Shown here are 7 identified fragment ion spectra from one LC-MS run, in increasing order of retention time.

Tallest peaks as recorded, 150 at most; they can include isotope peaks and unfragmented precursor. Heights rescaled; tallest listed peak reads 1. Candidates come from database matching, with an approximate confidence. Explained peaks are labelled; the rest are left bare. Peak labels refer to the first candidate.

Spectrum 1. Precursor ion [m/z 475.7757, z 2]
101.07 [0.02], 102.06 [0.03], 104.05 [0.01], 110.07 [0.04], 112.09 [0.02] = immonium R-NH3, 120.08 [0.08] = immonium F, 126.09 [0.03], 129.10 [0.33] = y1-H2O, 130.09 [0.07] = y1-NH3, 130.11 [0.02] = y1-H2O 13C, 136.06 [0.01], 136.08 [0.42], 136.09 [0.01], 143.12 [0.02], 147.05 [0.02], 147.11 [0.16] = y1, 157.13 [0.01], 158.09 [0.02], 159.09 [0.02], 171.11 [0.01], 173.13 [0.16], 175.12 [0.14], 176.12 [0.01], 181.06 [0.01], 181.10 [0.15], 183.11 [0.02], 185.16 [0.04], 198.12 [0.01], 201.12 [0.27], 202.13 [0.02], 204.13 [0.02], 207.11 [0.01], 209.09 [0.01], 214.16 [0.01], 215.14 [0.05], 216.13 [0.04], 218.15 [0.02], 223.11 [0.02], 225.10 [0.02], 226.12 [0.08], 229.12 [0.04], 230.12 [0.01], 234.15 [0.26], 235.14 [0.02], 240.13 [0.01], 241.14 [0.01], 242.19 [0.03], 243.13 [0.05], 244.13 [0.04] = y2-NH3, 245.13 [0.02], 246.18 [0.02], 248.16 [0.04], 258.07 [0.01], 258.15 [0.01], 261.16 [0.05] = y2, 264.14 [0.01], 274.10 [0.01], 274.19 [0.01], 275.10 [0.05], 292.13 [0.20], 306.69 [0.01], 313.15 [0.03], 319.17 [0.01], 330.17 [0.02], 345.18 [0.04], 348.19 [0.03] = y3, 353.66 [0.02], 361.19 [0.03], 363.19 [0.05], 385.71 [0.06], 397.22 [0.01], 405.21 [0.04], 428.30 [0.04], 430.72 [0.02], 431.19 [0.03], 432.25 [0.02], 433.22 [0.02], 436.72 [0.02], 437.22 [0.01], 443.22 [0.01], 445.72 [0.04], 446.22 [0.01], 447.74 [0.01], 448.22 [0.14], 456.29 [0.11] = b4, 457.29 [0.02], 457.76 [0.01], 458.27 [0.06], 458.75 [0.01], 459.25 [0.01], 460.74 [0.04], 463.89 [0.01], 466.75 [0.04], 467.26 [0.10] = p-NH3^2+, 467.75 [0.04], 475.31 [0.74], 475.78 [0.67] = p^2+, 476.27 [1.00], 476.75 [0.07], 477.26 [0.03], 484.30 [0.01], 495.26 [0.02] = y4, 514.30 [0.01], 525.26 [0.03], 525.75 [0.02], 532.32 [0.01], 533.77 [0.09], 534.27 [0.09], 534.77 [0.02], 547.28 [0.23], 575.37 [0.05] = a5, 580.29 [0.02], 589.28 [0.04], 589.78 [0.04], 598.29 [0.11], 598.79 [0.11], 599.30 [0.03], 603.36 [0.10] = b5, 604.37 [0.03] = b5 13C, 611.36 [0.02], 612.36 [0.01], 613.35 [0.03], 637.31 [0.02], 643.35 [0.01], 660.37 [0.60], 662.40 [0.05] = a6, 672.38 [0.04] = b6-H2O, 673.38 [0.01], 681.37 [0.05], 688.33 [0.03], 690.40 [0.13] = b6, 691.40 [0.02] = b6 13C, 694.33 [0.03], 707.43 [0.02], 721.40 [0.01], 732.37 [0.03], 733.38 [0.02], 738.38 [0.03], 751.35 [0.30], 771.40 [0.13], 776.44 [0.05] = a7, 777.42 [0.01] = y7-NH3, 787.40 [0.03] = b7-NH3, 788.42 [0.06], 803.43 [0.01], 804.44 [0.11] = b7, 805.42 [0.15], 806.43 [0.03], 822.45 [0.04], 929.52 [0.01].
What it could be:
1. RVSIFSNK	confident
Calculated mass: 949.5345 Da; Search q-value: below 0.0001; Order taken from the database: R1-I4
Probable co-eluting peptide: YQLVSGER [z=2] - y1 175.12, b2 292.13, y3 361.19, b3 405.21, y4 448.22, y5 547.28, y6 660.37

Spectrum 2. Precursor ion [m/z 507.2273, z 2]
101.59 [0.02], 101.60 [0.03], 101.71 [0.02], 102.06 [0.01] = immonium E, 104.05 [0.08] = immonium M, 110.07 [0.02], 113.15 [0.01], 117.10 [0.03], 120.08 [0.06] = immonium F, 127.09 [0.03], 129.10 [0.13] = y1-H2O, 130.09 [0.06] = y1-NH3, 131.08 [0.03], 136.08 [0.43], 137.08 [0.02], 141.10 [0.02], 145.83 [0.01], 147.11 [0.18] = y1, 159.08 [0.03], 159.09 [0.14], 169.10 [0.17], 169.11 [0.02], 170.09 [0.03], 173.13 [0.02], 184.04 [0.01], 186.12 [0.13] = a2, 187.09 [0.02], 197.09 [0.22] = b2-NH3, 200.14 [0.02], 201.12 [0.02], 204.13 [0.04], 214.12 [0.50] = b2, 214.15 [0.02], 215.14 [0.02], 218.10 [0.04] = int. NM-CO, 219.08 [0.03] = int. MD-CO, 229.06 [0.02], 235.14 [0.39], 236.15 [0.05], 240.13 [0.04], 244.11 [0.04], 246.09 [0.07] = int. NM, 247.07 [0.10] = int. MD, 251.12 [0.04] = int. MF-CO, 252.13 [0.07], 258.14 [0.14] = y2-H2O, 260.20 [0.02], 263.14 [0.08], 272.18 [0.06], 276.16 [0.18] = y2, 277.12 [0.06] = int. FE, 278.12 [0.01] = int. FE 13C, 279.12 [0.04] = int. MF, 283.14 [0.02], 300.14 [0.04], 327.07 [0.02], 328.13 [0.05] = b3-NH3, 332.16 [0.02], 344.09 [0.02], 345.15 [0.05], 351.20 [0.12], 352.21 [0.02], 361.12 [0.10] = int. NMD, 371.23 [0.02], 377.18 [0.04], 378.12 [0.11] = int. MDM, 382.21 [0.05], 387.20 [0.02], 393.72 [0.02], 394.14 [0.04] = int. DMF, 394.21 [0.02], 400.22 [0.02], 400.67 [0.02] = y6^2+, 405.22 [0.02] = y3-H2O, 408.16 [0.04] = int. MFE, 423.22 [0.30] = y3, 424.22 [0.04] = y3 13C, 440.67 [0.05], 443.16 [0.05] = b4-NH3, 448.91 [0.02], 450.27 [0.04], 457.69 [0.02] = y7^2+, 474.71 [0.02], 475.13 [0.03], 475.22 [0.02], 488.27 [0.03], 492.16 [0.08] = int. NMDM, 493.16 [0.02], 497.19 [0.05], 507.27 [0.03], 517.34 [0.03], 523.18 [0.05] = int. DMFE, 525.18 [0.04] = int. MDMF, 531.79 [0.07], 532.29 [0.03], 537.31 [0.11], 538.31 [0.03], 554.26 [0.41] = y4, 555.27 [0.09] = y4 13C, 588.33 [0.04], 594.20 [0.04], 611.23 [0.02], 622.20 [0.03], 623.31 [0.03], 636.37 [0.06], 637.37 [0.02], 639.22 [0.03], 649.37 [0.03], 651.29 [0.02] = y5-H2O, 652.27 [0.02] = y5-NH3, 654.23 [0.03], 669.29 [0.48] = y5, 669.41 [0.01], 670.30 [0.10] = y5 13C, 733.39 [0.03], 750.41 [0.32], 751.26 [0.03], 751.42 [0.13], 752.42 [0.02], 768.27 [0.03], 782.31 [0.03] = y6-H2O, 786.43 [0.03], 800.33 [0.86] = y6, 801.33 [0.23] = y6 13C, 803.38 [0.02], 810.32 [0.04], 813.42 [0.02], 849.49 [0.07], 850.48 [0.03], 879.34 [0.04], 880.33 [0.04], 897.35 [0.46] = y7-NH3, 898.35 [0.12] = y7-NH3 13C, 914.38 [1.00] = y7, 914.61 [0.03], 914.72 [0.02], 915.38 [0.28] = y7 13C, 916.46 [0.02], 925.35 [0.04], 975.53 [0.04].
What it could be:
1. VNMDMFEK	confident
Calculated mass: 1012.4358 Da; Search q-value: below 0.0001; Order taken from the database: none
Probable co-eluting peptide: YVNVSVFGK [z=2] - y2 204.13, b2 263.14, y3 351.20, b3 377.18, y4 450.27, y5 537.31, y6 636.37, y7 750.41

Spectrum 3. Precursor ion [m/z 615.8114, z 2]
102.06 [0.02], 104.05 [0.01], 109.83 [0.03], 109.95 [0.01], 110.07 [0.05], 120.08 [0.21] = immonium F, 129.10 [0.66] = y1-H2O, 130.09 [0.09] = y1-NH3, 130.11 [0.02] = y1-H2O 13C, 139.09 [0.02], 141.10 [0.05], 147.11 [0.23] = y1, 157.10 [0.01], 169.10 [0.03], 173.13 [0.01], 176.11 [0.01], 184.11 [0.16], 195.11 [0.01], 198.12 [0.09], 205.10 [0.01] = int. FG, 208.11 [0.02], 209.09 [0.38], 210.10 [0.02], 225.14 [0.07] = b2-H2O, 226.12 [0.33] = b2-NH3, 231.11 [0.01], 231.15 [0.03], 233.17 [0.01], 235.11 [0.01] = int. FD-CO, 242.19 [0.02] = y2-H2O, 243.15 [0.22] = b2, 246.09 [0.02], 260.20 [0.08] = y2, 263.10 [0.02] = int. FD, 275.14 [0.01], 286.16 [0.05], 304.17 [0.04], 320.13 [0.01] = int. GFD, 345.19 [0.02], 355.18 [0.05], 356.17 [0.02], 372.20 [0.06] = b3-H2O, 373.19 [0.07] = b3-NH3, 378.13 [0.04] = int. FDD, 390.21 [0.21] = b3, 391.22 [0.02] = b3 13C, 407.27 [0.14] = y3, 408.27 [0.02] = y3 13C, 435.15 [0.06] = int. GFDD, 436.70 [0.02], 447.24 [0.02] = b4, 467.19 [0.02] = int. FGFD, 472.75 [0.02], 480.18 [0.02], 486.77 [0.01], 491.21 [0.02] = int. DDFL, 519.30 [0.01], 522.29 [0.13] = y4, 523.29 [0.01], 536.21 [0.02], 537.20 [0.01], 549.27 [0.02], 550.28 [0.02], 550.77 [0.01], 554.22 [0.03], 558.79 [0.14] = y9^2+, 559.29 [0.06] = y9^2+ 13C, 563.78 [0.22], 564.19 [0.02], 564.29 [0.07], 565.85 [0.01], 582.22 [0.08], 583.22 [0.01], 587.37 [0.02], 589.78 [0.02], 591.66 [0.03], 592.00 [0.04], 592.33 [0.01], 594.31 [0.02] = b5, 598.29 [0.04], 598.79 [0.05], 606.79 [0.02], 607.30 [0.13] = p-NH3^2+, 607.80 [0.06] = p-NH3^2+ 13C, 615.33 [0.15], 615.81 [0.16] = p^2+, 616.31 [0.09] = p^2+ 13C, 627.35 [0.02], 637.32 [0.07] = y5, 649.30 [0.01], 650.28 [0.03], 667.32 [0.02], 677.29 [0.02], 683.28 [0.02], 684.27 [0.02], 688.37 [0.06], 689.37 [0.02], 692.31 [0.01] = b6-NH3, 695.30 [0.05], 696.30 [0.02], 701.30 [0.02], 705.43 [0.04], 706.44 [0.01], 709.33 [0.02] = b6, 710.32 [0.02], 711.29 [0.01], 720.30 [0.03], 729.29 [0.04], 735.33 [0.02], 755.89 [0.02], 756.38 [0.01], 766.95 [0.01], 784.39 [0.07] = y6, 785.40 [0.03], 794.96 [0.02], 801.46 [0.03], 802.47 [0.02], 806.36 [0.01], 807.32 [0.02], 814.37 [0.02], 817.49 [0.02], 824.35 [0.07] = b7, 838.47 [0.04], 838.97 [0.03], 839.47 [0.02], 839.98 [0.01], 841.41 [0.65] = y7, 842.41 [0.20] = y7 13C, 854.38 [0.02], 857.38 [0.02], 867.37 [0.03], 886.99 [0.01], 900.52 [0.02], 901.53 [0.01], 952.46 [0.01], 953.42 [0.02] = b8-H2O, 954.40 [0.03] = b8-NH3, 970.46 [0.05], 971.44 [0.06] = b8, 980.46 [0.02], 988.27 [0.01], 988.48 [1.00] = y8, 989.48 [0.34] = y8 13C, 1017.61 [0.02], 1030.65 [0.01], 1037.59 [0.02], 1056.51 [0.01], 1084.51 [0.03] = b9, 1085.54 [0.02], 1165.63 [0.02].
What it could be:
1. NKFGFDDFLK	confident
Calculated mass: 1229.6081 Da; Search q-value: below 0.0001; Order taken from the database: none
Probable co-eluting peptide: APSGGPLVQHVLPAMLEK [z=3] - b2 169.10, y6 688.37, y7 801.46, y8 900.52, y9 1037.59

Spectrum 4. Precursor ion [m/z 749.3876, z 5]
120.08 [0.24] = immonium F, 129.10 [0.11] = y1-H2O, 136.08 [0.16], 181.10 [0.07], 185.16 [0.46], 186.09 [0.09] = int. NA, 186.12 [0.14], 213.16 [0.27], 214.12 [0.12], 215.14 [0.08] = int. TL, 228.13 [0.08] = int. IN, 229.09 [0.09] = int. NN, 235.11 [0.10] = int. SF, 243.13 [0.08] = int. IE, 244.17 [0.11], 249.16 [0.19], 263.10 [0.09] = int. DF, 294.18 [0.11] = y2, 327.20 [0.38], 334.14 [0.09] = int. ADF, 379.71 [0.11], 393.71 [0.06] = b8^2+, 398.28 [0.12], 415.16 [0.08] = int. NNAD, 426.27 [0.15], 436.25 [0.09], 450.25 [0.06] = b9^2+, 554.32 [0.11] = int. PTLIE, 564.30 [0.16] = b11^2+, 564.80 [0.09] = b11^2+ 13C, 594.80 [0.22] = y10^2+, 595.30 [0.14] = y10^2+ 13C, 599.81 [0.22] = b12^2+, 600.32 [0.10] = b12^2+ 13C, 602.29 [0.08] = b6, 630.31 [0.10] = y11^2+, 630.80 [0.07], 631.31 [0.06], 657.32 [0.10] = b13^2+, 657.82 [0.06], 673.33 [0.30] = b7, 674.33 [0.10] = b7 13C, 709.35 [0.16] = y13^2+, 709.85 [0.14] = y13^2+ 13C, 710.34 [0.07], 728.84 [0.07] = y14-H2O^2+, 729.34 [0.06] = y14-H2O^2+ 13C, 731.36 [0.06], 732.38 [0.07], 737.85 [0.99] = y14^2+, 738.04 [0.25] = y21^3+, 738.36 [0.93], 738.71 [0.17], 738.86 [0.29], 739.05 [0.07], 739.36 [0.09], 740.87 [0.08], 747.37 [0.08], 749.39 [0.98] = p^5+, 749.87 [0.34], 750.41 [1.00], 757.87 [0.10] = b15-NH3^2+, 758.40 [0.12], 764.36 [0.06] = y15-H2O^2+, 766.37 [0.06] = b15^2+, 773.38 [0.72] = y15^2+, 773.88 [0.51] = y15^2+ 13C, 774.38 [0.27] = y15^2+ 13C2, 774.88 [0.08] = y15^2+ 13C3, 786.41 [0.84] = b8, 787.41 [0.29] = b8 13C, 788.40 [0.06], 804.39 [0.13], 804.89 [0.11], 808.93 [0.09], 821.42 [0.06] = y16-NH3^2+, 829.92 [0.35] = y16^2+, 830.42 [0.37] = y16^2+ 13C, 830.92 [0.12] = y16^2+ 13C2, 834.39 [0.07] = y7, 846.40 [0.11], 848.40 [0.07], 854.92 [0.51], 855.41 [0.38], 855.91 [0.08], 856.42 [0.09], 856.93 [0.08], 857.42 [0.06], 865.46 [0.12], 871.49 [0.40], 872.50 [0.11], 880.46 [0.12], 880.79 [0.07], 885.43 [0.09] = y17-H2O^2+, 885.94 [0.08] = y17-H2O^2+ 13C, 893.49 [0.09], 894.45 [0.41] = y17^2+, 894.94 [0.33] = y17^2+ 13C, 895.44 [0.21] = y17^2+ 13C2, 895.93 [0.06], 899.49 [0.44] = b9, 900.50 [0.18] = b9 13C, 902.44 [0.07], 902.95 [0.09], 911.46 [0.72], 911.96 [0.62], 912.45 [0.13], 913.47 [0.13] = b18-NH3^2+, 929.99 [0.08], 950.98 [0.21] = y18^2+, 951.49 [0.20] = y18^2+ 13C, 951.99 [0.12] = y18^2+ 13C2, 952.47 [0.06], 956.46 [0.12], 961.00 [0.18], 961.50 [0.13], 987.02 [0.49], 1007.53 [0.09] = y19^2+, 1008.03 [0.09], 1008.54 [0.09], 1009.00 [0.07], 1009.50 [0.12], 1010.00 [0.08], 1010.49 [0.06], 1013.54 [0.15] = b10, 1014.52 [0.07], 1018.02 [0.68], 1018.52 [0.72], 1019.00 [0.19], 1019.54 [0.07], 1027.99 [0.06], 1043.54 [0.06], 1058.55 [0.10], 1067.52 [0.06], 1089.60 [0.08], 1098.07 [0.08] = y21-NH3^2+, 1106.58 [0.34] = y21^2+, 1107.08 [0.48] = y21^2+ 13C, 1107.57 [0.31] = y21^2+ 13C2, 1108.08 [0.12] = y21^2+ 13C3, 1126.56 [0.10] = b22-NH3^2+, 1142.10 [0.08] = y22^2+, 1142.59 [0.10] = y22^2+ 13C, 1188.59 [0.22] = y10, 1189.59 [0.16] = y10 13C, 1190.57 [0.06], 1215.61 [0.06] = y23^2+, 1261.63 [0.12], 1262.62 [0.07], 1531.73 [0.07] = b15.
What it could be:
1. AGTRTDAIINNADFAPTLIELAGGTAPEKMQGHSFK	confident
Calculated mass: 3741.8785 Da; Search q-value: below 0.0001; Order taken from the database: A1-D6, P16-T17, G24-T25, P27-K29, M30-S34, F35-K36
Probable co-eluting peptide: LVNVLTNTMGDAFPELKEQK [z=3] - b2 213.16, b3 327.20, b4 426.27, y7 871.49, y9 1089.60

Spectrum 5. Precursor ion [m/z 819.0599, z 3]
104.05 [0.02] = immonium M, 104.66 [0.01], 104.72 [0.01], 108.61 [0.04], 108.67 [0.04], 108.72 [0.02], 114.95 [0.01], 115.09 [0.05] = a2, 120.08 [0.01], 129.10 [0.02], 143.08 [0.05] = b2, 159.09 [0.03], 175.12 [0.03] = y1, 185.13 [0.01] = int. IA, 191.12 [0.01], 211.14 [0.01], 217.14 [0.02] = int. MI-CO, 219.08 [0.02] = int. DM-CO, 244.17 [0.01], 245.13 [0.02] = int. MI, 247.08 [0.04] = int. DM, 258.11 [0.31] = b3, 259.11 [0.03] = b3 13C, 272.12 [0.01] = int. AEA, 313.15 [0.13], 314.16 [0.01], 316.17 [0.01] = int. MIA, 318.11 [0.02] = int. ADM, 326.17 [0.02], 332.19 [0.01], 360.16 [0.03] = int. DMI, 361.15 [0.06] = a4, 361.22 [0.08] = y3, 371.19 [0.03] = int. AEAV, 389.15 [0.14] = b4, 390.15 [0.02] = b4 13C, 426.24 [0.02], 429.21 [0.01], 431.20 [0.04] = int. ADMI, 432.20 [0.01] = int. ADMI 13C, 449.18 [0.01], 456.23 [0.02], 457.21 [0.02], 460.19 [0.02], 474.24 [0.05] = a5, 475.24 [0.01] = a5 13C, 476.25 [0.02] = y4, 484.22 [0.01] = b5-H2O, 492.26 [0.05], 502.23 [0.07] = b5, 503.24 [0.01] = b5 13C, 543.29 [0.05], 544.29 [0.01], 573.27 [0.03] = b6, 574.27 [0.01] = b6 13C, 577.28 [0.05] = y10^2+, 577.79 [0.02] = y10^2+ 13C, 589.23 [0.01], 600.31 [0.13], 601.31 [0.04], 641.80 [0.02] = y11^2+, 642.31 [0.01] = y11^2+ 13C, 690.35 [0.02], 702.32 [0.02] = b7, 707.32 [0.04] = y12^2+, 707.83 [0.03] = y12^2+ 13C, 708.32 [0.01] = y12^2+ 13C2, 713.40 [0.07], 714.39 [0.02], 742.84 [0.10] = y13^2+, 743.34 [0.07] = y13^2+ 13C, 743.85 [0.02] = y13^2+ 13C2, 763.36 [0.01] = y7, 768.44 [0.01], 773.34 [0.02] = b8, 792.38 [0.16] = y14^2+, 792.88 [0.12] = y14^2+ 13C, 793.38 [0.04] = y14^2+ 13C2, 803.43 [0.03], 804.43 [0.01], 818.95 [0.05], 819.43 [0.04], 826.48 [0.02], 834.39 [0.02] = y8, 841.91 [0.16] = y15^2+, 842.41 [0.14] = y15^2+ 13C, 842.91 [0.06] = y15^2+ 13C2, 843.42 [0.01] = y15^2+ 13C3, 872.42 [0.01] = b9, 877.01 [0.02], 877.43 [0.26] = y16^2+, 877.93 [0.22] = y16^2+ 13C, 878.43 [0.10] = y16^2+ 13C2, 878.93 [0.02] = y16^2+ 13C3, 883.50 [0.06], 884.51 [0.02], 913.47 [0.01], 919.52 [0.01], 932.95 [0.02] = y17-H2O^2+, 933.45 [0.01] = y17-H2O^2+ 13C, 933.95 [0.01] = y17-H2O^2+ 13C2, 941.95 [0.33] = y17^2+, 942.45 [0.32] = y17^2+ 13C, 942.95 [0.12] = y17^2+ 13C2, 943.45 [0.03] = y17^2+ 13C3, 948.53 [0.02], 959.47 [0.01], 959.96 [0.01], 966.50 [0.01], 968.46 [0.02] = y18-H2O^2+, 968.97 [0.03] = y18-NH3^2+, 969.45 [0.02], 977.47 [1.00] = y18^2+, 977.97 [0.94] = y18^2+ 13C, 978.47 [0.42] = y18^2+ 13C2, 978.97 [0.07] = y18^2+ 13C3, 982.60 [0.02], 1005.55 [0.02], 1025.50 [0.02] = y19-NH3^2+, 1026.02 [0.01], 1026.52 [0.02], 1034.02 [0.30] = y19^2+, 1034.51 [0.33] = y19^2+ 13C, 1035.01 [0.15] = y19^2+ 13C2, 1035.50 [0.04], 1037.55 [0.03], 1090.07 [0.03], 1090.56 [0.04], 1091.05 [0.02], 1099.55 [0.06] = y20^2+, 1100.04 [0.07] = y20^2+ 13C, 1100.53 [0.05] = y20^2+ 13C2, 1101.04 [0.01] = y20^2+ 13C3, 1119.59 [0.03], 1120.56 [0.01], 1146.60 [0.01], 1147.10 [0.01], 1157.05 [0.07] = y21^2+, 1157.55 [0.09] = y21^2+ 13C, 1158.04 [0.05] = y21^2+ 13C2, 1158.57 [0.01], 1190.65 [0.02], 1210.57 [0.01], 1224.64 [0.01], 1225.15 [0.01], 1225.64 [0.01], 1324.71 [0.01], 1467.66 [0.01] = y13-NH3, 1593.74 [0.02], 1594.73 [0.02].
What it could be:
1. AADMIAEAVVAMEYRASAEDVSR	confident
Calculated mass: 2454.1519 Da; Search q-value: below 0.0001; Order taken from the database: Y14-R15, S17-E19, V21-S22
Probable co-eluting peptide: AFDDKLLYEDLNFKLPQAGIVGIIGPNGAGK [z=4] - y4 332.19, y6 543.29, y7 600.31, b6 690.35, y8 713.40, b7 803.43, y9 826.48, y10 883.50, b10 1210.57

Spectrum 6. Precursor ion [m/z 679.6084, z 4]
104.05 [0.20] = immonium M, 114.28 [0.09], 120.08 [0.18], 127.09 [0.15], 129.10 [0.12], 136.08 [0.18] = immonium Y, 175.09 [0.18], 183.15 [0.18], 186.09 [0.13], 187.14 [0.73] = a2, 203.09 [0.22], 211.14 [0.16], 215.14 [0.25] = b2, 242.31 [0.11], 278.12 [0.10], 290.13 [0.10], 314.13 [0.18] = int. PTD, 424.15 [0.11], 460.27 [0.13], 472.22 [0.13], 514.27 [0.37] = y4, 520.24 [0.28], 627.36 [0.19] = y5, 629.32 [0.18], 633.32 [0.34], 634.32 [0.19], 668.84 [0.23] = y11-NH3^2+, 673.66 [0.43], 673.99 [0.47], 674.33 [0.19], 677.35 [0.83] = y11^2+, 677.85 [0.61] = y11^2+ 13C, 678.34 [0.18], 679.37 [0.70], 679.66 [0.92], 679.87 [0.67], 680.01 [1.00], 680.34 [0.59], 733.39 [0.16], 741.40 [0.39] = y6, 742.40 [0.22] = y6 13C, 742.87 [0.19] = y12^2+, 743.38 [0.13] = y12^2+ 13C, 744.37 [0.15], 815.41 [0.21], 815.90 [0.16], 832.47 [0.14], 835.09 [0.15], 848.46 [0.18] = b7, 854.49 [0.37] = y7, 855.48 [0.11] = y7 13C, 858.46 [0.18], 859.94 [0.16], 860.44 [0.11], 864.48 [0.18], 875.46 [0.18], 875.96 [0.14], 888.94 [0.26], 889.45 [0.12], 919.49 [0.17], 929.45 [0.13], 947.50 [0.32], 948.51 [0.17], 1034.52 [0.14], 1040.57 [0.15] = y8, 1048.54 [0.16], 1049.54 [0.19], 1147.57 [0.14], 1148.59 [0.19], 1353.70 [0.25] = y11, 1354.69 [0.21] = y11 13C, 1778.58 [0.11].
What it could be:
1. TLNYIKDVVANMPTDWLNLTTHR	fairly confident
Calculated mass: 2714.3850 Da; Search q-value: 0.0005; Order taken from the database: T1-L2, N3-D7, V8-N11, P13-D15, T20-R23

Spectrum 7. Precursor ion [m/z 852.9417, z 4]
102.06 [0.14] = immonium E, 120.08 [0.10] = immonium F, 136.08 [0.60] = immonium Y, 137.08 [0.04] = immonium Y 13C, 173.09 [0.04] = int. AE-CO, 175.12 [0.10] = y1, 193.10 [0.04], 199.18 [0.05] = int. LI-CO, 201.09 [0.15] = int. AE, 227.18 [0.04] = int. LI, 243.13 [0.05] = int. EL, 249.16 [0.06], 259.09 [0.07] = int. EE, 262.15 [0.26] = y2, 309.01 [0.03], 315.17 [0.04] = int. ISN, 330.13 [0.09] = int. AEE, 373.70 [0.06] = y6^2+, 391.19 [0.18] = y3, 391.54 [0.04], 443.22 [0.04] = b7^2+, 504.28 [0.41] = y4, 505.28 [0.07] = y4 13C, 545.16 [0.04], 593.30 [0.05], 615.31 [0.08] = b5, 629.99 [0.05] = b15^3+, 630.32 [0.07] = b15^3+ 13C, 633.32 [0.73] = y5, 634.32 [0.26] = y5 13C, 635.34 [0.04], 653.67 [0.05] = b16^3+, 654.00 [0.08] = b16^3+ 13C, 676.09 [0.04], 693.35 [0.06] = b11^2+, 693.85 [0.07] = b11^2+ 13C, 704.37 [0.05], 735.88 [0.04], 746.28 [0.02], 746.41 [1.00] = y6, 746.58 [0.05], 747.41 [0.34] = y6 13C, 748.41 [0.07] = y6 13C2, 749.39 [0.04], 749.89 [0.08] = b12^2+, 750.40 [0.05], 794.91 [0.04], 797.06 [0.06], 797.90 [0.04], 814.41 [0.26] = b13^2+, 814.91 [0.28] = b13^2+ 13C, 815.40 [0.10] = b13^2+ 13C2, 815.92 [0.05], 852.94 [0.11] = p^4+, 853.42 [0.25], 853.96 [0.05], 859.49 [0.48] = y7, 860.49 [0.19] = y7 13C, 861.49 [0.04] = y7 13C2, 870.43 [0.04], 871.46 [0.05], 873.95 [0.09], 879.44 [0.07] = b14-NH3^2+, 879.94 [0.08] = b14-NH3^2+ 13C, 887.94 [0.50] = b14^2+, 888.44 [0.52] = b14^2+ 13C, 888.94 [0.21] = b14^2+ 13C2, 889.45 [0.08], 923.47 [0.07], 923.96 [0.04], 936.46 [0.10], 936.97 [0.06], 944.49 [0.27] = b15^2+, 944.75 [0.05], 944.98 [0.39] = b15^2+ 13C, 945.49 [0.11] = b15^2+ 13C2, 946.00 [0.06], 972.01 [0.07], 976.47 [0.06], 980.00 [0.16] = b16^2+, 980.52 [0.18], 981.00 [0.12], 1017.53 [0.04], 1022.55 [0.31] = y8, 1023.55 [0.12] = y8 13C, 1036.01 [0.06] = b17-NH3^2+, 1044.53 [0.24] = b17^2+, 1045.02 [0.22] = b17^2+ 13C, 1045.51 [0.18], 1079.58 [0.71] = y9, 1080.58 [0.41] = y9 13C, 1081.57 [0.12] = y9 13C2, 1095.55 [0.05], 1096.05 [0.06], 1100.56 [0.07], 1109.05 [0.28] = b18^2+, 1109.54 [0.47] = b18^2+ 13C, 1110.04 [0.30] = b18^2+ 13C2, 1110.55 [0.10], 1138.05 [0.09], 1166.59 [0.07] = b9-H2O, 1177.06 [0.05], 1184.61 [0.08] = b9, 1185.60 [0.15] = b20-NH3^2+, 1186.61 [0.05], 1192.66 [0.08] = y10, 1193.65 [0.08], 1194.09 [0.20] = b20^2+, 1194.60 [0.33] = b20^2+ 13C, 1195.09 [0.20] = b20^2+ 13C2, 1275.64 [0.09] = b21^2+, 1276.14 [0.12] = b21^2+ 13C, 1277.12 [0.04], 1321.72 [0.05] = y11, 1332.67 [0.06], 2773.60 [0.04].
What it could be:
1. DKEELRNWISNLEFIAEELGYLIEIESR	confident
Calculated mass: 3407.7249 Da; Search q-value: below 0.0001; Order taken from the database: D1-L5, R6-N7, W8-I9, S10-N11

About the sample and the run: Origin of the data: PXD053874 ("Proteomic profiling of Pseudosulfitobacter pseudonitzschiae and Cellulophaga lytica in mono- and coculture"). Organisms in this study: Cellulophaga lytica and Pseudosulfitobacter pseudonitzschiae. Sample conditions: material: cells from agar colonies; medium: RMAR agar (1.2% agar). Peptides were generated by digestion with trypsin. Instrument = Orbitrap Exploris 480; fragmentation = HCD.